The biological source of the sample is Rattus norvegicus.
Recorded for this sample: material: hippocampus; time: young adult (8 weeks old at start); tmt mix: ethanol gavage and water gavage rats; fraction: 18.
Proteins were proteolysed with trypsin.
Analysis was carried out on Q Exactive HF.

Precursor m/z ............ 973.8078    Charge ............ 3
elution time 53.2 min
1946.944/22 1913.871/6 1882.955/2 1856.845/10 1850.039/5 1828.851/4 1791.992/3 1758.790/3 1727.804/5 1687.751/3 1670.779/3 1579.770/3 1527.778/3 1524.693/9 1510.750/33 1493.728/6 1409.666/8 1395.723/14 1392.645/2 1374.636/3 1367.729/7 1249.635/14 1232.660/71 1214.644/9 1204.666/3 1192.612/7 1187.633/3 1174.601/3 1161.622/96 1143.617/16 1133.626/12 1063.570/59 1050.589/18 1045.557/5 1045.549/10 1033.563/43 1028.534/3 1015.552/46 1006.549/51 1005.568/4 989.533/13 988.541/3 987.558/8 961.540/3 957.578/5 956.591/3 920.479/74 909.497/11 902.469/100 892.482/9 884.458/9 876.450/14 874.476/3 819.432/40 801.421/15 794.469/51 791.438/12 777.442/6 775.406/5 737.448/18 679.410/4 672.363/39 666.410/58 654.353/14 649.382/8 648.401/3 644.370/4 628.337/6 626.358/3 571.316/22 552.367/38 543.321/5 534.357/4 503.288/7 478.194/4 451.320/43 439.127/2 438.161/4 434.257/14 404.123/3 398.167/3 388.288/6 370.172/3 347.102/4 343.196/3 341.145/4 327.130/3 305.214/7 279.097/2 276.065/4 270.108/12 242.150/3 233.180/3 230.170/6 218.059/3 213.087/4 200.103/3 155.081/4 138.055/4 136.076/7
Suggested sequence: [TMTpro]-EHTFTIQAYDC[Carbamidomethyl]GEGPDGANTK[TMTpro] (confidence 99%)
PTMs: a TMTpro tag on the N-terminus, carbamidomethylation on C11 and a TMTpro tag on K21
Formula: C113[13C]14H193N29[15N]4O43S
Precursor mass error: +0.5 ppm
Intensity explained: 87%
Cleavages seen: 20 of 20
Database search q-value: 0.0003
From protein: Calsyntenin-3 (Clstn3, G3V7J1)
Location: 104-124
Species: Rattus norvegicus
Fragment ions: 451.320: y1 | 552.367: y2 | 666.410: y3 | 737.448: y4 | 794.469: y5 | 909.497: y6 | 1006.549: y7 | 1063.570: y8 | 1192.612: y9 | 1249.635: y10 | 1409.666: y11 | 1524.693: y12 | 1687.751: y13 | 1758.790: y14 | 434.257: b1 | 571.316: b2 | 672.363: b3 | 819.432: b4 | 920.479: b5 | 1033.563: b6 | 1161.622: b7 | 1232.660: b8 | 1395.723: b9 | 1510.750: b10 | 1670.779: b11 | 1727.804: b12 | 1856.845: b13 | 1913.871: b14 | 534.357: y2-H2O | 648.401: y3-H2O | 649.382: y3-NH3 | 777.442: y5-NH3 | 988.541: y7-H2O | 1045.557: y8-H2O | 1174.601: y9-H2O | 1392.645: y11-NH3 | 654.353: b3-H2O | 801.421: b4-H2O | 902.469: b5-H2O | 1015.552: b6-H2O | 1143.617: b7-H2O | 1214.644: b8-H2O | 1493.728: b10-NH3 | 543.321: a2 | 644.370: a3 | 791.438: a4 | 892.482: a5 | 1005.568: a6 | 1133.626: a7 | 1204.666: a8 | 1367.729: a9 | 1828.851: a13 | 155.081: GP internal | 200.103: QA internal | 213.087: PD internal | 218.059: C[Carbamidomethyl]G internal | 242.150: IQ internal | 270.108: GPD internal | 276.065: DC[Carbamidomethyl] internal | 279.097: YD internal | 327.130: GPDG internal | 341.145: GEGP internal | 343.196: TIQ internal | 347.102: C[Carbamidomethyl]GE internal | 404.123: C[Carbamidomethyl]GEG internal | 439.127: YDC[Carbamidomethyl] internal | 478.194: QAYD internal | 136.076: immonium Y | 305.214: cleaved tag